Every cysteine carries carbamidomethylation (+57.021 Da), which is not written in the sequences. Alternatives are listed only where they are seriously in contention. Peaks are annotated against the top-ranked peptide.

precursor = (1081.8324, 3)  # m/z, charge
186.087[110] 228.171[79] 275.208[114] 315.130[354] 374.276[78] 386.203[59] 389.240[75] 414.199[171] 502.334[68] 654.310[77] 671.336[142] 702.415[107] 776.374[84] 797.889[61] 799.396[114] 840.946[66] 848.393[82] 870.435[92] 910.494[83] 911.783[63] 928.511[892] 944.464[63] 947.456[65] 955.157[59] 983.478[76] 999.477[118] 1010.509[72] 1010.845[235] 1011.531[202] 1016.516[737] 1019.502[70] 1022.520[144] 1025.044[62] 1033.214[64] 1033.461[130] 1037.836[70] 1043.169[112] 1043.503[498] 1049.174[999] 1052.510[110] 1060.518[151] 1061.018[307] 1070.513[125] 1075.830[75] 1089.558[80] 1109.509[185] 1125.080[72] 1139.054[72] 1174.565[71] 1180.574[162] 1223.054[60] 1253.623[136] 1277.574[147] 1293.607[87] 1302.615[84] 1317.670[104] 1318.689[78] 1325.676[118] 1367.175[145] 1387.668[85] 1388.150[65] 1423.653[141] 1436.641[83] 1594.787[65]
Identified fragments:
  186.087 b2
  228.171 int. VK
  275.208 y2
  315.130 b3
  374.276 y3
  386.203 a4
  414.199 b4
  502.334 y4
  654.310 b6-NH3
  671.336 b6
  702.415 y6
  776.374 y13++
  797.889 b15-H3PO4++
  799.396 b7
  840.946 y15-H3PO4++
  870.435 b8
  910.494 y8-H2O
  928.511 y8
  947.456 y16++
  983.478 b18-H3PO4++
  999.477 b9
  1049.174 parent-H3PO4+++
  1052.510 b10-H2O
  1070.513 b10
  1075.830 parent-H2O+++
  1223.054 y21++
  1302.615 y23-H3PO4++
  1325.676 y12-H3PO4
  1423.653 y12
  1594.787 b15-H3PO4
Likeliest peptide: GQEVKEQAEAS[+79.9663]IDNLKNEAT[+79.9663]PEAEQVKK
Chance of being right: 0.99
Theoretical neutral mass: 3242.4745 Da
Share of listed intensity explained: 50%
Bond coverage: 16 of 27
Neutral mass: 3242.475 Da

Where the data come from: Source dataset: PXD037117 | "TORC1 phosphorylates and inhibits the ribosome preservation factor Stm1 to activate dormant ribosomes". Species listed for the study: Saccharomyces cerevisiae and Homo sapiens. Sample conditions: extract: phosphopeptides (Fe(III)-IMAC enrichment). Measurements were performed with Orbitrap Fusion Lumos as the instrument.